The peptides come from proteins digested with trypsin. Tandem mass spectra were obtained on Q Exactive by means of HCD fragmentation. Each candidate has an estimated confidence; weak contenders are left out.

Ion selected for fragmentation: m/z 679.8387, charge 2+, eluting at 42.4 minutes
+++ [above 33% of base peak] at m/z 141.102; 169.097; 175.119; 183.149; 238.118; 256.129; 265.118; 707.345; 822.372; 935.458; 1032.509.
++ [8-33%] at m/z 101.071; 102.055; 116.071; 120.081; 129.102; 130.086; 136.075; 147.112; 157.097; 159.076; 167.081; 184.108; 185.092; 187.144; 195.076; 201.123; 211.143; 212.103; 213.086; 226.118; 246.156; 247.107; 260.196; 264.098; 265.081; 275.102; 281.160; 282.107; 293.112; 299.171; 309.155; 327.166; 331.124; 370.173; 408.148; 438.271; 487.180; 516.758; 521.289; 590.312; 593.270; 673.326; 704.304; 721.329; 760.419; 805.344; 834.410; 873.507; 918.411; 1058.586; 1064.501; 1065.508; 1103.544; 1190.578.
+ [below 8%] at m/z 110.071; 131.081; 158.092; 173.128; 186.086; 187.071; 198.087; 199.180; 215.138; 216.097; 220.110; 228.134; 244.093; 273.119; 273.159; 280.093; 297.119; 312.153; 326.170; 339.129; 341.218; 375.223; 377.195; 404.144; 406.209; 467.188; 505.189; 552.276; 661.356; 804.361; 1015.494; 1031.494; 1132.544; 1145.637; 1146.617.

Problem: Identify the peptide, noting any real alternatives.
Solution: {"APSAPIN(deam)GEQFAR": 0.99}

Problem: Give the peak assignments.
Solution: 101.071 is immonium Q | 102.055 is immonium E | 120.081 is immonium F | 131.081 is internal-SA-CO | 141.102 is a2 | 157.097 is internal-PS-CO | 158.092 is y1-NH3 | 159.076 is internal-SA | 167.081 is internal-PS-H2O | 169.097 is b2 | 175.119 is y1 | 183.149 is internal-PI-CO | 185.092 is internal-PS | 187.071 is internal-GE | 211.143 is internal-PI | 228.134 is a3 | 238.118 is b3-H2O | 246.156 is y2 | 256.129 is b3 | 299.171 is a4 | 309.155 is b4-H2O | 326.170 is internal-PIN(deam) | 327.166 is b4 | 406.209 is b5-H2O | 516.758 is y9++ | 552.276 is y10++ | 707.345 is y6 | 804.361 is y7-H2O | 805.344 is y7-NH3 | 822.372 is y7 | 935.458 is y8 | 1032.509 is y9 | 1103.544 is y10 | 1190.578 is y11